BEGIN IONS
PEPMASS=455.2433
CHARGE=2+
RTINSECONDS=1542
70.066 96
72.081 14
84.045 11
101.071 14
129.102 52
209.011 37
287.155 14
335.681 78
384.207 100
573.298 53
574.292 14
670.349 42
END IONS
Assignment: AAPPPAETR - 90%
Modified residues: none; Molecular formula: C39H64N12O13; Precursor error: +0.5 ppm; Explained intensity: 75%; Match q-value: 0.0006; Source protein: uroporphyrinogen-III C-methyltransferase (RAM_02475, A0A9R0NQX2); Protein positions: 408-416
Assignments: [(70.066, "imm(P)"), (84.045, "imm(E-H2O)"), (287.155, "y5++"), (335.681, "y6++"), (384.207, "y7++"), (573.298, "y5"), (670.349, "y6")]

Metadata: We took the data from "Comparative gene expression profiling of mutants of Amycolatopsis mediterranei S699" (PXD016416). Sample from Amycolatopsis mediterranei S699. Recorded for this sample: material: cells. Digested with trypsin. What were the spectra measured on? Q Exactive.